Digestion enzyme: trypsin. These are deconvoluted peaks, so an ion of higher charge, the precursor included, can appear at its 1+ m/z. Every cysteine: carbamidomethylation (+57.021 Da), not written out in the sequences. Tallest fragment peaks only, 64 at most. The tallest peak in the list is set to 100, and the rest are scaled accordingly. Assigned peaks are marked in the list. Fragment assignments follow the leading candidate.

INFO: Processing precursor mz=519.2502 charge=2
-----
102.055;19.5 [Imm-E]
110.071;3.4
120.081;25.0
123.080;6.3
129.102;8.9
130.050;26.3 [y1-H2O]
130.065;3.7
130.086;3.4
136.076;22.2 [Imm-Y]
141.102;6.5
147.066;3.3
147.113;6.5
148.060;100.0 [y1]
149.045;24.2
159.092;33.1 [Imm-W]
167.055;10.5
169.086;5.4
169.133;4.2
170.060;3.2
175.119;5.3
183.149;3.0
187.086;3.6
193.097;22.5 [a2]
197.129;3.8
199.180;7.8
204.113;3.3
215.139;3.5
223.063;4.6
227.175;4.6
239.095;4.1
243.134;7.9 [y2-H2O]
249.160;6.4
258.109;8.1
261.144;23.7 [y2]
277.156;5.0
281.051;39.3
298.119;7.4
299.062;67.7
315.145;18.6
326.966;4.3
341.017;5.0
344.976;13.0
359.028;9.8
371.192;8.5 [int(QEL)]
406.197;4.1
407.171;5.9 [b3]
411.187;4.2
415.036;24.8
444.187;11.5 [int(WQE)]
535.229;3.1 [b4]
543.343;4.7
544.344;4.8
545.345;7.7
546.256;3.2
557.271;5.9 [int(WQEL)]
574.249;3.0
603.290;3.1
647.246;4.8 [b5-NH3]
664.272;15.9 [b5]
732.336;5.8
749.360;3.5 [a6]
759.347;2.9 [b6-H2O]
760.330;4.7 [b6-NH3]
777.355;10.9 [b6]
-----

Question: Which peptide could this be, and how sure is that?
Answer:
- GYWQELIE (high)